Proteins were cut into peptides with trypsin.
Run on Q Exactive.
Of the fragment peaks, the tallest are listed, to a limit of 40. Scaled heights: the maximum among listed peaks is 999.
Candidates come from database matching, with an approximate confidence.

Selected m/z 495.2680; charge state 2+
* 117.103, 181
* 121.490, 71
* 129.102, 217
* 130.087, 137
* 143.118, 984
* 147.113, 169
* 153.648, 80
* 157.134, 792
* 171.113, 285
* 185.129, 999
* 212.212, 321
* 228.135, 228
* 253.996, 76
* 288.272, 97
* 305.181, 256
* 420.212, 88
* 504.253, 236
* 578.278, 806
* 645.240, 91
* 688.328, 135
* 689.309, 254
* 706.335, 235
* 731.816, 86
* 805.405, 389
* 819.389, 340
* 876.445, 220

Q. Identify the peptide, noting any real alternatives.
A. LAVQSADSAK
How sure: very high, 99%

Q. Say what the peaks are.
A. 129.102 (y1-H2O); 130.087 (y1-NH3); 143.118 (int(AV-CO)); 147.113 (y1); 157.134 (a2); 171.113 (int(AV)); 185.129 (b2); 228.135 (int(VQ)); 305.181 (y3); 420.212 (y4); 578.278 (y6); 688.328 (y7-H2O); 689.309 (y7-NH3); 706.335 (y7); 805.405 (y8); 876.445 (y9)

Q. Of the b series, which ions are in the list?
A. b2.

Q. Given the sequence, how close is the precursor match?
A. Taking 495.2667 as the calculated m/z, the error equals +2.5 ppm.